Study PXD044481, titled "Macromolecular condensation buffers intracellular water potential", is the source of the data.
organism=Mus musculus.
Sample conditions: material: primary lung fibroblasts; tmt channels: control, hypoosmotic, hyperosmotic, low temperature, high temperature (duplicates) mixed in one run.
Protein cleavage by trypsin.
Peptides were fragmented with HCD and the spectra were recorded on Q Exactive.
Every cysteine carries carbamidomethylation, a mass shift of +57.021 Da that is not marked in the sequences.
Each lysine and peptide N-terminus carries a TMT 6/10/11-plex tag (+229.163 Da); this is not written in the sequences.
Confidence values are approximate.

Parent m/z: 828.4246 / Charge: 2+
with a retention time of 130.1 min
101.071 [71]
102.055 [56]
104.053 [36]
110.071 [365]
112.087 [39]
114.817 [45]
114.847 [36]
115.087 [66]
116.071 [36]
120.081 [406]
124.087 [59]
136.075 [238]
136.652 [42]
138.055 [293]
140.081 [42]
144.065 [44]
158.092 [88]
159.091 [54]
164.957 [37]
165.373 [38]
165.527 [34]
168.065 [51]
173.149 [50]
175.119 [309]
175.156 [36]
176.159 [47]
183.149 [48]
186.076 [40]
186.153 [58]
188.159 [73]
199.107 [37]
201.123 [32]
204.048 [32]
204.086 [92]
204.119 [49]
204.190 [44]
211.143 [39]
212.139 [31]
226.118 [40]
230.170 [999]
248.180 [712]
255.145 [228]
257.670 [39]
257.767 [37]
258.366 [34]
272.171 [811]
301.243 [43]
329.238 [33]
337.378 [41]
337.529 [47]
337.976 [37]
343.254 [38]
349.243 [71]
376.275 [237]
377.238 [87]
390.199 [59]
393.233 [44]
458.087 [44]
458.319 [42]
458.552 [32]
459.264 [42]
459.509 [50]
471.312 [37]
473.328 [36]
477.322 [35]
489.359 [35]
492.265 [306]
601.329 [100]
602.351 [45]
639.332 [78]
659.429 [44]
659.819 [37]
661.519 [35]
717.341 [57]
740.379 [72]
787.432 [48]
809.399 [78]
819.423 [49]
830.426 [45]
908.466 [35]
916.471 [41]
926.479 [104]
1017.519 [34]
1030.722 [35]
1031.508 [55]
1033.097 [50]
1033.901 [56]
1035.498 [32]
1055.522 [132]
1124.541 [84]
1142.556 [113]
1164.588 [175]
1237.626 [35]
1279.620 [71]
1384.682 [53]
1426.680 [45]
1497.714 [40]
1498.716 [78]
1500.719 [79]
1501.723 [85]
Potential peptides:
1. FDFTSVESIEPR | 99%
PTMs: only the fixed ones | Monoisotopic mass: 1654.8405 Da | Error: -3.6 ppm | Intensity explained: 48% | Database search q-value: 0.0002 | Protein: Adhesion G protein-coupled receptor E5 (Adgre5, Q9Z0M6) | Residues: 466-477 | Observed mass: 1654.835 Da | Residues whose order the peaks leave open: S5-V6, I9-E10
Fragment ions:
* 102.06 = immonium E
* 112.09 = immonium R-17
* 120.08 = immonium F
* 158.09 = y1-17
* 175.12 = y1
* 230.17 = whole tag
* 255.15 = y2-17
* 272.17 = y2
* 349.24 = a1
* 377.24 = b1
* 492.27 = b2
* 601.33 = y5
* 639.33 = b3
* 740.38 = b4
* 809.40 = b5-18
* 819.42 = precursor-18(2+)
* 908.47 = b6-18
* 916.47 = y8
* 926.48 = b6
* 1017.52 = y9
* 1055.52 = b7
* 1124.54 = b8-18
* 1142.56 = b8
* 1164.59 = y10
* 1237.63 = b9-18
* 1279.62 = y11
* 1384.68 = b10